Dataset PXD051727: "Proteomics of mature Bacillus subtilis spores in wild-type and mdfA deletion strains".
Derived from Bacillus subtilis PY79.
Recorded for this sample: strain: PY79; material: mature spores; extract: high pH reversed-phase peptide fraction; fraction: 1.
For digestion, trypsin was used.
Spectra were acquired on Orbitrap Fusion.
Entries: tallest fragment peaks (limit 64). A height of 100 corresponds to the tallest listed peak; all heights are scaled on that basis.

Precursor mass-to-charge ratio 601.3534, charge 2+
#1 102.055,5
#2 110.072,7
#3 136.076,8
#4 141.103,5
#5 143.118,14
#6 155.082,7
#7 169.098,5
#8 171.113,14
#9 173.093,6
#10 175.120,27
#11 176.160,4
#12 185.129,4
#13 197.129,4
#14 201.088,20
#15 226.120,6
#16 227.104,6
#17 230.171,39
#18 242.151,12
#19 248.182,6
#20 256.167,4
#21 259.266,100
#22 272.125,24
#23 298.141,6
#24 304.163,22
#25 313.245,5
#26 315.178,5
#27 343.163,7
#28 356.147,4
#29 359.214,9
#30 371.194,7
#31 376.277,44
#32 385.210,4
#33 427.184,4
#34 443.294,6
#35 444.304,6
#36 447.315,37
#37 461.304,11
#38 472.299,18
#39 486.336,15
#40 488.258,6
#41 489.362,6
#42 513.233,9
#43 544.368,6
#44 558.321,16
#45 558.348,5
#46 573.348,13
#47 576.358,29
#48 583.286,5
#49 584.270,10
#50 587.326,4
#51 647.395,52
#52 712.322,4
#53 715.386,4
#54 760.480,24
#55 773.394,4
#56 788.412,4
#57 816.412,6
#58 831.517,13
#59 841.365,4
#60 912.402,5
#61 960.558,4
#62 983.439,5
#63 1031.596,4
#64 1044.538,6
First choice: AVAEALAEAK(tmt), confident, 99%
Modified residues: a TMT 6/10/11-plex tag on K10; Theoretical neutral mass: 1200.6917 Da; Cleavages seen: 8 of 9; Protein's organism: Bacillus subtilis
Assignments:
- E immonium, 102.055
- a2, 143.118
- b2, 171.113
- tag ion, 230.171
- b3, 242.151
- int. ALA, 256.167
- int. AEA, 272.125
- b4, 371.194
- y1, 376.277
- int. AEAL, 385.210
- y2, 447.315
- y3-H2O, 558.348
- y3, 576.358
- y4, 647.395
- y5, 760.480
- y6, 831.517
- y7, 960.558
- y8, 1031.596